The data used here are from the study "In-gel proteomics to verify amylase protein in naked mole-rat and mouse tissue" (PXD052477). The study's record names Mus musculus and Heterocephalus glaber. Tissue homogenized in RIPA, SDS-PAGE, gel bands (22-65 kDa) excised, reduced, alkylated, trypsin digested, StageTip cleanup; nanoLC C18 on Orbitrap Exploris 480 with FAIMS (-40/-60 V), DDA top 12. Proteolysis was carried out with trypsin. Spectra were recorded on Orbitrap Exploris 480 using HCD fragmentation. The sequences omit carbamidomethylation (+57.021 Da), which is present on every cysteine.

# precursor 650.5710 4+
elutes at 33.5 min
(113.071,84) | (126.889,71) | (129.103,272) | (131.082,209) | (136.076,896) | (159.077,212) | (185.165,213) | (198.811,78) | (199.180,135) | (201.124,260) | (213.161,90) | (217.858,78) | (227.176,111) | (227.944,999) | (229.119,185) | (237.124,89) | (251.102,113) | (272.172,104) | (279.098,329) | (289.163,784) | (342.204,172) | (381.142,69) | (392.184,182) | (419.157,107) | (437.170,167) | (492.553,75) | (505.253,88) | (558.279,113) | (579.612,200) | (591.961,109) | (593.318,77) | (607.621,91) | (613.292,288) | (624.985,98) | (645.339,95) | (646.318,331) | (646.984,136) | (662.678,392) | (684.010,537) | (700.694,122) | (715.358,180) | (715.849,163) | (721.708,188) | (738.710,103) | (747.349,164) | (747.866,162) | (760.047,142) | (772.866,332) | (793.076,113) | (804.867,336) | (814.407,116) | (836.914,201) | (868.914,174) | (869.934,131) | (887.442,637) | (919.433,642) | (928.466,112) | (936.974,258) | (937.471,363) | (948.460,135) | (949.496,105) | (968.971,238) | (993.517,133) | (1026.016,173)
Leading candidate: GTYDILVTKDNQM(ox)RPVGQYDNR (99%)
Modifications: oxidation on M13
Chemical formula: C110H175N33O38S
Monoisotopic mass: 2598.2496 Da
Precursor mass error: +2.0 ppm
Explained intensity: 68%
Species: Heterocephalus glaber
Measured neutral mass: 2598.255 Da
Residues the ladder does not order: G1-T2, N11-R14, P15-D20, N21-R22
Marked peaks: 136.076 = imm(Y) | 289.163 = y2 | 919.433 = y15^2 | 887.442 = y15-CH4SO^2 | 684.010 = y17^3 | 937.471 = y16-CH4SO^2 iso1 | 804.867 = y13^2 | 772.866 = y13-CH4SO^2 | 646.318 = y16^3 | 279.098 = YD internal | 613.292 = y15^3 | 201.124 = VT internal | 936.974 = y16-CH4SO^2 | 968.971 = y16^2 | 185.165 = LV-CO internal | 159.077 = b2 | 131.082 = a2 | 836.914 = y14-CH4SO^2 | 579.612 = y14^3 | 721.708 = y18^3 | 229.119 = DI internal | 392.184 = YDI internal | 715.358 = y12-CH4SO^2 | 868.914 = y14^2 | 342.204 = DIL internal | 437.170 = b4 | 747.349 = y12^2 | 760.047 = y19^3 | 199.180 = IL-CO internal | 948.460 = y8 | 814.407 = y20^3 | 251.102 = YD-CO internal | 227.176 = IL internal | 419.157 = b4-H2O | 213.161 = LV internal